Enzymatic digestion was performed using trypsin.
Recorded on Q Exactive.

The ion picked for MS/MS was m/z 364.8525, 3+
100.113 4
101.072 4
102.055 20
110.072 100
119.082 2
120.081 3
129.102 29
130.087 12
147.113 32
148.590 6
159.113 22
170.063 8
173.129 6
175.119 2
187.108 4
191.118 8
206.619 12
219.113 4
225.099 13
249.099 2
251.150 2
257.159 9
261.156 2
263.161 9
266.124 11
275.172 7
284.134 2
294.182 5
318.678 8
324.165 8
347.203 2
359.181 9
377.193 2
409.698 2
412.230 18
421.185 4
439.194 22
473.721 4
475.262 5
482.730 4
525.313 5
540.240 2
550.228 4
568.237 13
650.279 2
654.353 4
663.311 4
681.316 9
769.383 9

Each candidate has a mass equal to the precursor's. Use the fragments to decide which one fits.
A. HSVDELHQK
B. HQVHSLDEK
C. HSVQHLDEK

Choose A, HSVDELHQK. The matched b and y ions number 15 for A, 3 for B and 5 for C.

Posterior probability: 99%
Ions assigned:
147.113 y1
275.172 y2
412.230 y3
206.619 y3 2+
525.313 y4
263.161 y4 2+
654.353 y5
769.383 y6
225.099 b2
324.165 b3
439.194 b4
568.237 b5
681.316 b6
409.698 b7 2+
473.721 b8 2+
129.102 y1-H2O
130.087 y1-NH3
257.159 y2-H2O
318.678 y5-H2O 2+
421.185 b4-H2O
550.228 b5-H2O
663.311 b6-H2O
540.240 a5
359.181 parent-NH3 3+
159.113 int SV-CO
187.108 int SV
251.150 int LH
266.124 int HQ
101.072 imm(Q)
102.055 imm(E)
110.072 imm(H)